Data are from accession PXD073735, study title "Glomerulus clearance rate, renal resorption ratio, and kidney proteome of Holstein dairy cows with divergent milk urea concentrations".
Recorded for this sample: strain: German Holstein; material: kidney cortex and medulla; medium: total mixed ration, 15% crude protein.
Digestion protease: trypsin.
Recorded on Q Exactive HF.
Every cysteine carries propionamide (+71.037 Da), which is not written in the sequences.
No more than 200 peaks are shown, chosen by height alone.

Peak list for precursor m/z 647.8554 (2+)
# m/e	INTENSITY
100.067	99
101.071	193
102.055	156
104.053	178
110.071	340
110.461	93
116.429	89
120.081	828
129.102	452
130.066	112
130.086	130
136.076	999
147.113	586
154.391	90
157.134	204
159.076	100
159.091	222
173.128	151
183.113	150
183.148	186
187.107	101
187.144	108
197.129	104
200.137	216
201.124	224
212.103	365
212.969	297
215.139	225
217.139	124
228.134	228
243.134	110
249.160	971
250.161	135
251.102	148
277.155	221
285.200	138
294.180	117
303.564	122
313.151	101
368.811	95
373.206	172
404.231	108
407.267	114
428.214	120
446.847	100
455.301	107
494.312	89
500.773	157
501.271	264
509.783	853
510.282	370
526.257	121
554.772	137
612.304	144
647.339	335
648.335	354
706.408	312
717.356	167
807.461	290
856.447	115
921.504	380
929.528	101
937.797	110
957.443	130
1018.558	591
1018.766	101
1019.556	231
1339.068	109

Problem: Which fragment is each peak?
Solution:
120.081 immonium F
129.102 y1-H2O
130.086 y1-NH3
136.076 immonium Y
147.113 y1
212.103 internal PN
249.160 a2
250.161 a2 13C
277.155 b2
294.180 y2
313.151 internal PNT
404.231 y7(2+)
407.267 y3
500.773 y9-H2O(2+)
501.271 y9-NH3(2+)
509.783 y9(2+)
510.282 y9(2+) 13C
706.408 y6
807.461 y7
921.504 y8
1018.558 y9
1019.556 y9 13C

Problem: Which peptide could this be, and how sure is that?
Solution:
1) YLPNTALDLFK (confidence 99%)

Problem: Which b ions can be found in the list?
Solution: b2.

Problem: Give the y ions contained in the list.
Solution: y1, y2, y3, y6, y7, y8 and y9.

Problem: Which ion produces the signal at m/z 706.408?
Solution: That peak, m/z 706.408, is y6: the last 6 residues (ALDLFK), charge 1+.